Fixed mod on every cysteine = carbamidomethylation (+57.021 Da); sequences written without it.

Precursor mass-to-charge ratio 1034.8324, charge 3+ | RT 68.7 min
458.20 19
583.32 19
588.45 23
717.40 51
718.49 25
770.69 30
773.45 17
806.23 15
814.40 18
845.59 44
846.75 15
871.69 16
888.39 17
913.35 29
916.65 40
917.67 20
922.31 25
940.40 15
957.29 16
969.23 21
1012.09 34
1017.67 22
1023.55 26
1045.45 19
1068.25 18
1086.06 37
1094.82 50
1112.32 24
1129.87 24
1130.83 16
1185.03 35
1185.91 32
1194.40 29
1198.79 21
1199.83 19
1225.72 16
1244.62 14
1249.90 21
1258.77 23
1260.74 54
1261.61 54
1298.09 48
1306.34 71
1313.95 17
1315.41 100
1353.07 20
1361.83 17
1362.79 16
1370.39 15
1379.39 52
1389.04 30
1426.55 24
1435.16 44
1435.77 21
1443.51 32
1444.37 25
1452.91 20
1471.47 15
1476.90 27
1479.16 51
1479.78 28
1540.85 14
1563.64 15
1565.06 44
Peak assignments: y5 at 588.45; y6 at 717.40; y7 at 845.59; y8 at 916.65; y11 at 1260.74; y12 at 1361.83; y13 at 1476.90; y25++ at 1353.07; b6 at 583.32; b12 at 1198.79; b15++ at 770.69; b16++ at 814.40; b17++ at 871.69; b18++ at 922.31; b22++ at 1129.87; b27++ at 1443.51; b28++ at 1479.16; y14-H2O++ at 773.45; y6 isotope at 718.49; y7 isotope at 846.75; y8 isotope at 917.67; b12 isotope at 1199.83; y12 isotope at 1362.79
Top hit: AQQAAIKEEASANNLSDTSQEAQEIQEAK
Reliability: near certain, 99%
Formula: C126H208N38O53; Mass error: +0.2 ppm; Matched intensity: 34%; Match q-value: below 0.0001; Source protein: Uncharacterized protein (NWMN_1631, A0A0H3KH29); Measured neutral mass: 3101.475 Da; Stretches of unproven order: A1-A4, A5-I6, K7-A12, N13-L15, S19-E21, I25-E27

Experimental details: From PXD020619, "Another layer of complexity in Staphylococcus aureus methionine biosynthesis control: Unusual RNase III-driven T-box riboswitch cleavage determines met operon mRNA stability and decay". The origin of the sample is Staphylococcus aureus subsp. aureus str. Newman. Enzyme used for proteolysis: trypsin. Fragmentation = CID. MS2 resolution: low (0.5 m/z tolerance).